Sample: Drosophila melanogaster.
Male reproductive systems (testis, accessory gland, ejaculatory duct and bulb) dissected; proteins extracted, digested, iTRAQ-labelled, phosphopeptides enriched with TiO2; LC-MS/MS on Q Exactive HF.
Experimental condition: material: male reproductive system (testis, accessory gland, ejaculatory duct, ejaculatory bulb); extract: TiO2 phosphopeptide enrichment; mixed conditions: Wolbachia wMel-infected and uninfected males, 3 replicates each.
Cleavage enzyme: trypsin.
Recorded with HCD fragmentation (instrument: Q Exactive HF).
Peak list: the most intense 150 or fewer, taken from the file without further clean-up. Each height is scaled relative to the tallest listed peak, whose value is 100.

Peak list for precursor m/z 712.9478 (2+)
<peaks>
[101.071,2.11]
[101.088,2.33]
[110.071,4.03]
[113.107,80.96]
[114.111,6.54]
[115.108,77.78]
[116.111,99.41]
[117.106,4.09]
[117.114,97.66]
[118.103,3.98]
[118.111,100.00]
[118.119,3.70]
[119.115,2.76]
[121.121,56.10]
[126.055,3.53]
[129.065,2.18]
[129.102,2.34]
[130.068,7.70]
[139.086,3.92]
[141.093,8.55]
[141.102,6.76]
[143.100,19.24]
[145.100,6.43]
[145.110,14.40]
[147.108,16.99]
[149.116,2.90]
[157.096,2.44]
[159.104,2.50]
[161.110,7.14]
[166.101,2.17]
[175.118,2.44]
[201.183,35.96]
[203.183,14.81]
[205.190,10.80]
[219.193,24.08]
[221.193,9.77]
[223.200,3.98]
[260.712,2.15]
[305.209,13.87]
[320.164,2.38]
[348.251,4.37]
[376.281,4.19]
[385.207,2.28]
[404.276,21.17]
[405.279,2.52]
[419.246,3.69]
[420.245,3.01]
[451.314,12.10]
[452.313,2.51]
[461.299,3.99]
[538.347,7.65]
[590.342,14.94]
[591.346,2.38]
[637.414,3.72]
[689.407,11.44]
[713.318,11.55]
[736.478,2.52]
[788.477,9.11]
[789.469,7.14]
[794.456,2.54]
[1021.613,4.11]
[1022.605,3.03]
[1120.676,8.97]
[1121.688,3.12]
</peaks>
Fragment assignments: 113.107 -> reporter, 114.111 -> reporter, 115.108 -> reporter, 116.111 -> reporter, 117.106 -> reporter, 117.114 -> reporter, 118.103 -> reporter, 118.111 -> reporter, 118.119 -> reporter, 119.115 -> reporter, 121.121 -> reporter, 305.209 -> cleaved tag, 376.281 -> a1, 385.207 -> int GEVV, 404.276 -> b1, 405.279 -> b1 isotope, 451.314 -> y1, 452.313 -> y1 isotope, 461.299 -> b2, 538.347 -> y2, 590.342 -> b3, 591.346 -> b3 isotope, 637.414 -> y3, 689.407 -> b4, 736.478 -> y4, 788.477 -> b5, 1021.613 -> y7
Suggested sequence: [+304.2054]-VGEVVVSK[+304.2054] - 99%
Mods: an iTRAQ 8-plex tag on the N-terminus and an iTRAQ 8-plex tag on K8
Formula: C50[13C]14H113N15[15N]2O18
Calculated mass: 1423.8860 Da
Precursor mass error: -3.5 ppm
Explained intensity: 71%
Cleavages seen: 7 of 7
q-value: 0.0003
Taxon: Drosophila melanogaster
Precursor neutral mass: 1423.881 Da
Residues the ladder does not order: none